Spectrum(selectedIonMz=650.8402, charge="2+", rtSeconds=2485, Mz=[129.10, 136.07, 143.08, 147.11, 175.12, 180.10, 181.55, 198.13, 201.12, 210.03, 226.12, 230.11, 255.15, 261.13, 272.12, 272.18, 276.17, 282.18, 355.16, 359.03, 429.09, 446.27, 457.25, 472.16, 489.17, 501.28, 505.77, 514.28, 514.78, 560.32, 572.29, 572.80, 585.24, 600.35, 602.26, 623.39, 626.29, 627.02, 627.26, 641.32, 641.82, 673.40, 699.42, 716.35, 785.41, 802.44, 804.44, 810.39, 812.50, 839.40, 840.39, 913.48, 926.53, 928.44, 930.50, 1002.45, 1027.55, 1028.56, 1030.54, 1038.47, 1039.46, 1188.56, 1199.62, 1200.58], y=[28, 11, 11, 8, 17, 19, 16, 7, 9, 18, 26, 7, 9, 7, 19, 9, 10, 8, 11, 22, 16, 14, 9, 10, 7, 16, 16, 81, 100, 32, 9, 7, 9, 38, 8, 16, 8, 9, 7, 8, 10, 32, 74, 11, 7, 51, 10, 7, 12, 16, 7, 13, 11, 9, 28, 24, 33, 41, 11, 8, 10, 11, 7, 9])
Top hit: AAECNIVVTQPR
Estimated probability: 0.99
Mods: none; Chemical formula: C54H93N17O18S; Calculated mass: 1299.6605 Da; Error: +4.1 ppm; Organism: Homo sapiens; Order not shown by the fragments: T9-P11
Peak labels: {"175.12": "y1+", "501.28": "y4+", "600.35": "y5+", "699.42": "y6+", "812.50": "y7+", "926.53": "y8+", "143.08": "b2+", "272.12": "b3+", "489.17": "b5+", "602.26": "b6+", "255.15": "y2-NH3+", "585.24": "b6-NH3+", "641.82": "precursor-H2O++"}

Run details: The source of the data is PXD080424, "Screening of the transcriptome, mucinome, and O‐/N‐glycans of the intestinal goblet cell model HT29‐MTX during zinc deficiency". Source organism: Homo sapiens. Cleavage enzyme: trypsin. Measured on Orbitrap Eclipse (HCD).